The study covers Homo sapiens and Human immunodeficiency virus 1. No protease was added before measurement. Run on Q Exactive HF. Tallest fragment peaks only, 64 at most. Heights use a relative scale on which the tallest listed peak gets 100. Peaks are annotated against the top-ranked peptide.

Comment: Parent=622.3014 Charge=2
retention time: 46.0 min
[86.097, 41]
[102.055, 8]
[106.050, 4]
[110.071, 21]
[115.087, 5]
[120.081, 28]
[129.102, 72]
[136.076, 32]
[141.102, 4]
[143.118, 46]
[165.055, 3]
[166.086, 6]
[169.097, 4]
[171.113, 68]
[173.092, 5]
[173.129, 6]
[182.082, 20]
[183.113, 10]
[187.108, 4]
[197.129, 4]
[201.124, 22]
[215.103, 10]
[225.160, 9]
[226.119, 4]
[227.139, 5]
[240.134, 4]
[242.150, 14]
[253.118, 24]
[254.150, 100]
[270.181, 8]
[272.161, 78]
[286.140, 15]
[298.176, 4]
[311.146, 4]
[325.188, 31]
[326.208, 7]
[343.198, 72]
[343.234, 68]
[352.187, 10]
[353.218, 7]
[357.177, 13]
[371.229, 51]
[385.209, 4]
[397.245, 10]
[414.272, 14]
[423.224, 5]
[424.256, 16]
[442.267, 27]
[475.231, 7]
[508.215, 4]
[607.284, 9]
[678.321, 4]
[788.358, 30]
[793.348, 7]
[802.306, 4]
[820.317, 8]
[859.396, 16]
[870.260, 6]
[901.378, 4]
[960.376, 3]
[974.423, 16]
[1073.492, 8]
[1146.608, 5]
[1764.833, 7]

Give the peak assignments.
182.082 y1 +Y | 475.231 y4 +HGV | 788.358 y7 +PSE | 859.396 y8 +A | 974.423 y9 +D | 1073.492 y10 +V | 171.113 b2 +VA | 270.181 b3 +V | 385.209 b4 +D | 143.118 a2 | 286.140 int. AVD | 357.177 int. AVDA | 508.215 int. PSEHG | 607.284 int. PSEHGV | 102.055 imm(E) | 110.071 imm(H) | 136.076 imm(Y)

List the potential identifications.
VAVDAPSEHGVY (confidence 0.99)

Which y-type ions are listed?
y1, y4, y7, y8, y9 and y10.

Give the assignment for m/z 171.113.
The ion b2 accounts for m/z 171.113: the first 2 residues (VA), charge 1+.

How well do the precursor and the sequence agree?
Error +0.1 ppm vs. calculated m/z 622.3013.